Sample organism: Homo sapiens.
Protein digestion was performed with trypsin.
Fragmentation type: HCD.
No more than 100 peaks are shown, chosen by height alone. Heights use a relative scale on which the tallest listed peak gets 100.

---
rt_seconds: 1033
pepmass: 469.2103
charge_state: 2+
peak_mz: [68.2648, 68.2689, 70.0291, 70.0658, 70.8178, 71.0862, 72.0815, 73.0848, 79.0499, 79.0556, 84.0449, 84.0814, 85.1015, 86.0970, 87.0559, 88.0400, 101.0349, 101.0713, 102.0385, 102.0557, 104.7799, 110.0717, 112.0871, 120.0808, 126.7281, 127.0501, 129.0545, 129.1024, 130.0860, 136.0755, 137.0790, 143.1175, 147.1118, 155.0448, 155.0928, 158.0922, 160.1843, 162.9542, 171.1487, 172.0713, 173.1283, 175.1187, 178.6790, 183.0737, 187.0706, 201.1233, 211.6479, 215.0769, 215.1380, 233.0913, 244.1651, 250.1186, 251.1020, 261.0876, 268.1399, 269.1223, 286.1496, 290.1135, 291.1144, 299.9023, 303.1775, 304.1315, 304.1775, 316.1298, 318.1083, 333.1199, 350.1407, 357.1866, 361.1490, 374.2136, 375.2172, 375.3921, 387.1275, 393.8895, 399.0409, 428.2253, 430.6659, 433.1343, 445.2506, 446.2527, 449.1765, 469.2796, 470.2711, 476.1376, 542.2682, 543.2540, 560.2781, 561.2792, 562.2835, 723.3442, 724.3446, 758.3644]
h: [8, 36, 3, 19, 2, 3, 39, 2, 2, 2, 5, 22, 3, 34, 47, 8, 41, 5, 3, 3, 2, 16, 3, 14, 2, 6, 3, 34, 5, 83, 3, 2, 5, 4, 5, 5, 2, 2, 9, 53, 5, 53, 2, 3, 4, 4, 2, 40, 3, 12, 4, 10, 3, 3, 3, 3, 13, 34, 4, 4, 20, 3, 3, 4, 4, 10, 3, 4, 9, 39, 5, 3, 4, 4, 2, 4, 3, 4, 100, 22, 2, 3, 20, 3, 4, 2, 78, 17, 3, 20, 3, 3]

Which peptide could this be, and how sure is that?
[+43.0058]-GNYDAAQR
Match confidence: confident, 99%
Alternative assignments: none found

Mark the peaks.
84.04: immonium Q-NH3, 87.06: immonium N, 88.04: immonium D, 101.03: b1, 101.07: immonium Q, 102.04: b1 M+1, 112.09: immonium R-NH3, 136.08: immonium Y, 137.08: immonium Y M+1, 158.09: y1-NH3, 175.12: y1, 187.07: int(DA), 215.08: b2, 286.15: y2-NH3, 303.18: y2, 304.18: y2 M+1, 350.14: a3, 357.19: y3-NH3, 374.21: y3, 375.22: y3 M+1, 428.23: y4-NH3, 445.25: y4, 446.25: y4 M+1, 476.14: b4-NH3, 542.27: y5-H2O, 543.25: y5-NH3, 560.28: y5, 561.28: y5 M+1, 562.28: y5 M+2, 723.34: y6, 724.34: y6 M+1